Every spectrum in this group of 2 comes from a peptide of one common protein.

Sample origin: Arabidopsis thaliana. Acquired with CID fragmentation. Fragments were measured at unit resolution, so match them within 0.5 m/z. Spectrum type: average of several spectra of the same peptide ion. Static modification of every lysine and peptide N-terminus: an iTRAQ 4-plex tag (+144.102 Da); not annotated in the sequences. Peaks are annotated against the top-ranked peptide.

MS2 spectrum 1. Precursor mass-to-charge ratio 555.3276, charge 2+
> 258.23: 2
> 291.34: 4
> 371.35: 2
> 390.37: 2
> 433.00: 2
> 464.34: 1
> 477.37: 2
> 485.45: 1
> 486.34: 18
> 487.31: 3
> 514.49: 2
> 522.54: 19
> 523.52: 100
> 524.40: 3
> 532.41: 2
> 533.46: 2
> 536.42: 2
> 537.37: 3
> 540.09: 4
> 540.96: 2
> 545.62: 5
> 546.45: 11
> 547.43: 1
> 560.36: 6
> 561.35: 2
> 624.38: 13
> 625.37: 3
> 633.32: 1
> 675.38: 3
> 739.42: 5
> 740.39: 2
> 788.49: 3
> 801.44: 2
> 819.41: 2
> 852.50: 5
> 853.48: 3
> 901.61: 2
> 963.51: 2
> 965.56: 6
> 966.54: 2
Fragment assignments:
291.34 y1 +K
477.37 y3 +SV
624.38 y4 +M[+15.9949]
739.42 y5 +D
852.50 y6 +I
258.23 b1 +L
371.35 b2 +I
486.34 b3 +D
819.41 b6 +M[+15.9949]SV
801.44 b6-H2O
546.45 precursor-H2O(2+)
487.31 b3 iso1
625.37 y4 iso1
740.39 y5 iso1
853.48 y6 iso1
Leading candidate: LIDM[+15.9949]SVK
Estimated probability: 99%

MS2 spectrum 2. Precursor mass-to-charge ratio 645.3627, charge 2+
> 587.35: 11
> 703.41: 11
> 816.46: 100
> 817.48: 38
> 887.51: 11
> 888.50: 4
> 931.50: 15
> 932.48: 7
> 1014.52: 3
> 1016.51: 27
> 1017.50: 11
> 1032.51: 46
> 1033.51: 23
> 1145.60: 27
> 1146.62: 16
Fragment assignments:
587.35 y5
816.46 y7 +TQ
931.50 y8 +D
1032.51 y9 +T
703.41 b5
887.51 b7 +LA
1016.51 b8 +E
1014.52 y9-H2O
817.48 y7 iso1
888.50 b7 iso1
932.48 y8 iso1
1017.50 b8 iso1
1033.51 y9 iso1
Leading candidate: LTDTQLAEVR
Estimated probability: 99%

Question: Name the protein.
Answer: ATP synthase subunit delta, chloroplastic (ATPD, Q9SSS9).

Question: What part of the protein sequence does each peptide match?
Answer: LTDTQLAEVR (149-158), LIDMSVK (209-215).

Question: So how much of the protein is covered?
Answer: In residues: 17 of 234, or 7%.